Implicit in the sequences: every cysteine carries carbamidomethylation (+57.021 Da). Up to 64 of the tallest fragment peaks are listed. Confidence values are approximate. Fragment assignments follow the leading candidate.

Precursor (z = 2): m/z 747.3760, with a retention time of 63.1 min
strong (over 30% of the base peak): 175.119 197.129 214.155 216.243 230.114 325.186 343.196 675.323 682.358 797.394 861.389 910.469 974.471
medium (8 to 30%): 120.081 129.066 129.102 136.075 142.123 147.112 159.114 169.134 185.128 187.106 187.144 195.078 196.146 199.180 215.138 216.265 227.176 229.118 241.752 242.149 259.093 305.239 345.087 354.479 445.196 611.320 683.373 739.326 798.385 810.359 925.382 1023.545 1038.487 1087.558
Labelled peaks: 175.119 -> y1 +R, 739.326 -> y6, 810.359 -> y7 +A, 925.382 -> y8 +D, 1038.487 -> y9 +L, 215.138 -> b2 +LT, 343.196 -> b3 +Q, 675.323 -> y6-CH4SO, 861.389 -> y8-CH4SO, 974.471 -> y9-CH4SO, 1087.558 -> y10-CH4SO, 197.129 -> b2-H2O, 325.186 -> b3-H2O, 187.144 -> a2
Proposed peptide: LTQLLDAGM(+15.99)NVM(+15.99)R (secure, 99%)
Modifications: oxidation on M9 and oxidation on M12
Monoisotopic mass: 1492.7378 Da
Error: -0.2 ppm
Share of listed intensity explained: 45%
Bond coverage: 7 of 12
Protein: Pyruvate kinase (pykF, B4EWN5)
Position in protein: 20-32
Organism: Proteus mirabilis
Observed mass: 1492.737 Da

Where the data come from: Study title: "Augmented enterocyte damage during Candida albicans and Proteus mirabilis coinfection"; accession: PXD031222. Organisms in this study: Candida albicans and Proteus mirabilis HI4320. Conditions of this sample: strain: HI4320; medium: KBM cell culture medium; treatment: none (unconditioned medium); time: 5 h. Digestion: trypsin. Mass spectrometer: Q Exactive HF.